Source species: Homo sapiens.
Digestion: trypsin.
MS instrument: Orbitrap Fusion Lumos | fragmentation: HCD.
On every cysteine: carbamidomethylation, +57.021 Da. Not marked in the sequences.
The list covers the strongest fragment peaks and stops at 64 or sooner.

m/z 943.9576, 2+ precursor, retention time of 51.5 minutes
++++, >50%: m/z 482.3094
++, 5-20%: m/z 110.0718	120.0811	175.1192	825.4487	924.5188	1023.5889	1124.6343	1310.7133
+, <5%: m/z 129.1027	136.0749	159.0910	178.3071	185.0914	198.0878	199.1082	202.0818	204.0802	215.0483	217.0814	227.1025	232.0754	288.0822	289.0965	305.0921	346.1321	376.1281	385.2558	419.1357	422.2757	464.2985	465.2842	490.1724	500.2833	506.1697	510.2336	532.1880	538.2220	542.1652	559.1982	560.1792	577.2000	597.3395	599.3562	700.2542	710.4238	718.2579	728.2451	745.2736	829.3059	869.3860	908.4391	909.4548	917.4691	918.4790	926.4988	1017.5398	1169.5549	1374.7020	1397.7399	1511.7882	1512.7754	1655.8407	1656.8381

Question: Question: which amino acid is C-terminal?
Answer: Arginine, i.e. R.

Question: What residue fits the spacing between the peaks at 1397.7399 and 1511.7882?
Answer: The residue mass of asparagine (N) is 114.0429, which matches the gap of 114.0483.

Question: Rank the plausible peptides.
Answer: ACGSNSWTVVDIDPPLR (0.99)

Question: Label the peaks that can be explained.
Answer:
mz,ion
159.09,immonium W
175.12,y1
202.08,internal-SN
204.08,a2
232.08,b2
289.10,b3
305.09,internal-CGS
376.13,b4
385.26,y3
419.14,internal-CGSN
464.30,y4-H2O
465.28,y4-NH3
482.31,y4
490.17,b5
559.20,b6-H2O
560.18,b6-NH3
577.20,b6
597.34,y5
710.42,y6
745.27,b7-H2O
825.45,y7
908.44,y16++
924.52,y8
1023.59,y9
1124.63,y10
1310.71,y11
1397.74,y12
1511.79,y13
1655.84,y15
1656.84,y15 iso1

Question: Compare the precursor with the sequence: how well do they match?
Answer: Against the calculated m/z of 943.9569, the error is +0.7 ppm.

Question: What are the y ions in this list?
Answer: y1, y3, y4, y5, y6, y7, y8, y9, y10, y11, y12, y13, y15 and y16.

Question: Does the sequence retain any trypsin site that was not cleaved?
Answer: No missed cleavages.